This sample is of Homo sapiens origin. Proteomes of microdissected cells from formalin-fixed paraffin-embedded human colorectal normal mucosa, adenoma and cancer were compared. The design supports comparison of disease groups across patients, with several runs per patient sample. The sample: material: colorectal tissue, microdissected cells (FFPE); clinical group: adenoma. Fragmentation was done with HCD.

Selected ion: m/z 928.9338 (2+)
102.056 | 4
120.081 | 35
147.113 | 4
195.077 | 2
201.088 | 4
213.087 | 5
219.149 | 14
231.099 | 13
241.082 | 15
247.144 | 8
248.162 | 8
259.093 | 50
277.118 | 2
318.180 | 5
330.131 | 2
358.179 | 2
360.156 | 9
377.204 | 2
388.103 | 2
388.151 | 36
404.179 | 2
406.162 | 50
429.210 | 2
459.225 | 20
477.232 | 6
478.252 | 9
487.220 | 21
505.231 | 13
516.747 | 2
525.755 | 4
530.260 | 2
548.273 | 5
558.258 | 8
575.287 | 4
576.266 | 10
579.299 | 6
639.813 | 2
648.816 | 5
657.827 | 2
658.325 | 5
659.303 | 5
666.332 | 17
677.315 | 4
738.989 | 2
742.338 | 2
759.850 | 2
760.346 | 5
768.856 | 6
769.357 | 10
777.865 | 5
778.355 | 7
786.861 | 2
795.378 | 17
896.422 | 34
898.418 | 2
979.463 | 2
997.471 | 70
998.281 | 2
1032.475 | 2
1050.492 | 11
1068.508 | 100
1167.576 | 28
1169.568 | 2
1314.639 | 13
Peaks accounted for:
147.113	y1 +K
248.162	y2 +T
377.204	y3 +E
478.252	y4 +T
579.299	y5 +T
666.332	y6 +S
795.378	y7 +E
896.422	y8 +T
997.471	y9 +T
1068.508	y10 +A
1167.576	y11 +V
1314.639	y12 +F
657.827	y12^2+
778.355	y7-17
979.463	y9-18
1050.492	y10-18
525.755	y10-18^2+
575.287	y11-18^2+
648.816	y12-18^2+
777.865	y14-18^2+
213.087	internal-TE-18
219.149	internal-FV-28
231.099	internal-TE
241.082	internal-EE-18
247.144	internal-FV
259.093	internal-EE
277.118	internal-EF
318.180	internal-FVA
388.151	internal-EEF-18
406.162	internal-EEF
505.231	internal-EEFV
102.056	immonium E
120.081	immonium F
Potential peptides:
  [Acetyl]-GGKEEFVATTESTTETK | likely
  GGK[Acetyl]EEFVATTESTTETK | long shot
Species: Homo sapiens; Neutral mass: 1855.853 Da